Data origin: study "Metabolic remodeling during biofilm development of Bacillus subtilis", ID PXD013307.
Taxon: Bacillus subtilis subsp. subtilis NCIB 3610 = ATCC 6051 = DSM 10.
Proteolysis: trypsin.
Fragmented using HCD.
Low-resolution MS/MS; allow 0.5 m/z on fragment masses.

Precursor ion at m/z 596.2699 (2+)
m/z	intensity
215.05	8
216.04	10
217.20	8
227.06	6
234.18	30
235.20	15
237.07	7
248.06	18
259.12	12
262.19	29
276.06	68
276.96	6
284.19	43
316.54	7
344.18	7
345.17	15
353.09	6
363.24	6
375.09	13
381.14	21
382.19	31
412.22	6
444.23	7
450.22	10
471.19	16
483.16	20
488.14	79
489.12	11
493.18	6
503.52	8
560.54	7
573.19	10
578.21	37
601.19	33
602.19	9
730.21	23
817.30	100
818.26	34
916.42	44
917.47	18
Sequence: DC[+57.0215]VSEIPESR
Confidence in the match: almost certain
Modifications: carbamidomethylation on C2; Chemical formula: C47H78N14O20S; Calculated mass: 1190.5238 Da; Cleavages seen: 6 of 9; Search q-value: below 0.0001; Precursor neutral mass: 1190.525 Da; Order not fixed by the main ion series: D1-C2, P7-E8, S9-R10
Peak labels: 248.06 a2; 262.19 y2; 276.06 b2; 375.09 b3; 444.23 b4-18; 471.19 y4-17; 488.14 y4; 489.12 y4+i; 573.19 b5-18; 601.19 y5; 602.19 y5+i; 730.21 y6; 817.30 y7; 818.26 y7+i; 916.42 y8; 917.47 y8+i